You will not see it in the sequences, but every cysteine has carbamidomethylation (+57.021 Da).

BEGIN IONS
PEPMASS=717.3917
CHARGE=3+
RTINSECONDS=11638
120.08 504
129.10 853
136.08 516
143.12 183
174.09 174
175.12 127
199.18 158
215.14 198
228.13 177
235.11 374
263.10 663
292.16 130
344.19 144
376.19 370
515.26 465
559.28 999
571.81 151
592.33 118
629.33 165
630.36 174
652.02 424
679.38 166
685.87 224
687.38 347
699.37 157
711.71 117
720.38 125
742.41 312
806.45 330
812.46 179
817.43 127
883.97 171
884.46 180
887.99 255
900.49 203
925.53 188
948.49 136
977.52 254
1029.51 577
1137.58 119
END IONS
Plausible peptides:
  DFLYKIIDELNVKPEGTR: 99%
Mods: none
Formula: C98H156N24O30
Precursor error: +5.3 ppm
Explained intensity: 56%
Protein match: Collagen alpha-3(VI) chain (COL6A3, P12111)
Position in protein: 857-874
Organism: Homo sapiens
Neutral mass: 2149.153 Da
Identified fragments: 559.28 [y5] | 263.10 [b2] | 136.08 [immonium Y] | 120.08 [immonium F] | 235.11 [a2] | 376.19 [b3] | 687.38 [y6] | 806.45 [y14 2+] | 742.41 [y13 2+] | 887.99 [y15 2+] | 685.87 [y12 2+] | 900.49 [y8] | 228.13 [int LN] | 629.33 [y11 2+] | 571.81 [y10 2+] | 344.19 [y6 2+] | 292.16 [int YK] | 175.12 [y1] | 1137.58 [b9] | 592.33 [y15 3+] | 711.71 [parent-NH3 3+]

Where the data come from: Taxon: Homo sapiens. Sample conditions: material: prostate tissue (FFPE radical prostatectomy); extract: whole cell protein extract, SAX fractionated; method: Super-SILAC spike-in reference, Q Exactive. Digest: trypsin. Dissociation method: HCD.